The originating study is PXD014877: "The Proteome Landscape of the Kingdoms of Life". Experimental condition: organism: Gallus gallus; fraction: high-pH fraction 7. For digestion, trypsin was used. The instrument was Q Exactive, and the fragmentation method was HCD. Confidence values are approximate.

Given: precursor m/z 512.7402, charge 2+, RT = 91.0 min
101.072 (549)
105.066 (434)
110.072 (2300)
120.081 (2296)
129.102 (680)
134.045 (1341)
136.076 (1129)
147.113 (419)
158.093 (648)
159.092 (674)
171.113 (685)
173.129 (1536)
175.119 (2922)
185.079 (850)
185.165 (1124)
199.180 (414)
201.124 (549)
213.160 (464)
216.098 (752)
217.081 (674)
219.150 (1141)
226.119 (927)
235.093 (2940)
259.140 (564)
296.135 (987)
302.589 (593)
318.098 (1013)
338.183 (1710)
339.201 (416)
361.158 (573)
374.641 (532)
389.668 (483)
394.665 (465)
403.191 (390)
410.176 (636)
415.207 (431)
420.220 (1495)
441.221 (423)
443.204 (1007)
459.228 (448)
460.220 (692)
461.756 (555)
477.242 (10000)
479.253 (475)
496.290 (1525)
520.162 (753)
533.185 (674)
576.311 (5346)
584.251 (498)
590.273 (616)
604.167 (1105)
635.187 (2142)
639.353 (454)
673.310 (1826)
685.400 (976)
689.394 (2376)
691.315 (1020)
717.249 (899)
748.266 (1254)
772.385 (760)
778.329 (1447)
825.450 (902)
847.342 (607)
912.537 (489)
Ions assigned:
134.045	y1 +D
235.093	y2 +T
296.135	b3 +ASH
443.204	b4 +F
590.273	b5 +F
691.315	b6 +T
217.081	y2-H2O
673.310	b6-H2O
772.385	b7-H2O
415.207	a4
110.072	imm H
120.081	imm F
Match: ASHFFTVTD
P(correct): 0.99
Formula: C47H65N11O15 | Monoisotopic mass: 1023.4662 Da | Precursor mass error: -0.3 ppm | Cleavages seen: 6 of 8 | Precursor neutral mass: 1023.466 Da